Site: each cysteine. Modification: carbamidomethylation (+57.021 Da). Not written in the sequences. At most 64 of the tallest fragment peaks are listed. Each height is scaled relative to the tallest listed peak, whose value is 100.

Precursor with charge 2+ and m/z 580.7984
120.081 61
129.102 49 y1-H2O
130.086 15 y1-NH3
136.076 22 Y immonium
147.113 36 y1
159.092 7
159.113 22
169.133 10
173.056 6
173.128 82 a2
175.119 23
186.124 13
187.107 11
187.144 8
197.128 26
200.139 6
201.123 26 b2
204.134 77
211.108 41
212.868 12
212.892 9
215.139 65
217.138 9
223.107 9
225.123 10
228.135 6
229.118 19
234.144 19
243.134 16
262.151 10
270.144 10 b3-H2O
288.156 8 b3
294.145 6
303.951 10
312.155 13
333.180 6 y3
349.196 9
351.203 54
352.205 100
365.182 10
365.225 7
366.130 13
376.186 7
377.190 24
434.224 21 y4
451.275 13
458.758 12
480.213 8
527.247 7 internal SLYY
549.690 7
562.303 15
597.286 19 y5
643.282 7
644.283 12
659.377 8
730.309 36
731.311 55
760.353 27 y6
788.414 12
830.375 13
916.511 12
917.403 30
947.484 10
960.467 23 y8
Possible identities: {"SISLYYTGEK": "highly likely, 95%"}
Elemental formula: C53H81N11O18
Theoretical neutral mass: 1159.5761 Da
Precursor error: +5.3 ppm
Matched intensity: 26%
Backbone bonds with an ion: 7 of 9
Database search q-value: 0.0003
Protein match: Nucleolin (NCL, P19338)
Protein positions: 458-467
Measured neutral mass: 1159.582 Da
Residues the ladder does not order: S1-I2, G8-E9

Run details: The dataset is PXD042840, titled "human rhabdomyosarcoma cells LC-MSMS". The sample derives from Homo sapiens. Conditions of this sample: run type: blank. Cleaved with trypsin. Peptides were fragmented with HCD and the spectra were recorded on Q Exactive HF.